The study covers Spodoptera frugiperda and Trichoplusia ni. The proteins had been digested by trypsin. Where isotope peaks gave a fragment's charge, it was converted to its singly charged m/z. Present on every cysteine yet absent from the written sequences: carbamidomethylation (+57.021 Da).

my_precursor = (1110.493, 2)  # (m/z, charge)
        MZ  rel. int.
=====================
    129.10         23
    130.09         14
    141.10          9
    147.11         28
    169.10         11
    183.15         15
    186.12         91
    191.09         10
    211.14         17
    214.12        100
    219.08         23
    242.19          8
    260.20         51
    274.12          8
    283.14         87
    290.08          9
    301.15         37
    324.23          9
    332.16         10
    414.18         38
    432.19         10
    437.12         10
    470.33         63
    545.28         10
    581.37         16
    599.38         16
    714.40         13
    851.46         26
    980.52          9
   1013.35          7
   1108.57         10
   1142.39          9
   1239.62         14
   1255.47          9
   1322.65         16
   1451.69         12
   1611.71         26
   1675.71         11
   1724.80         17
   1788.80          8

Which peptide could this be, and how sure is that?
NVSMLCEM(ox)MQEHDEPILK, 0.95; alternatively NVSMLCEMM(ox)QEHDEPILK, 0.05
Too few site-determining ions to place the modification firmly.

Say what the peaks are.
  129.10 y1-H2O
  130.09 y1-NH3
  147.11 y1
  183.15 int. PI-CO
  186.12 a2
  191.09 int. SM-CO
  211.14 int. PI
  214.12 b2
  219.08 int. SM
  242.19 y2-H2O
  260.20 y2
  274.12 int. LC
  283.14 b3-H2O
  290.08 int. CE
  301.15 b3
  324.23 int. PIL
  332.16 int. SML
  414.18 b4-H2O
  432.19 b4
  437.12 int. CEM(ox)
  470.33 y4
  545.28 b5
  581.37 y5-H2O
  599.38 y5
  714.40 y6
  851.46 y7
  1108.57 y9
  1322.65 y11-CH4SO
  1451.69 y12-CH4SO
  1611.71 y13-CH4SO
  1675.71 y13
  1724.80 y14-CH4SO
  1788.80 y14

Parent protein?
Nucleosome assembly protein 1-like 1 isoform X1 (LOC118270957, A0A9R0D6Y5, Spodoptera frugiperda), residues 204 to 221 (not unique: other genes encoding it, 1).

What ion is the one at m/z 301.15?
That peak, m/z 301.15, is b3: the first 3 residues (NVS), charge 1+.

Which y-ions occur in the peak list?
y1, y2, y4, y5, y6, y7, y9, y13 and y14.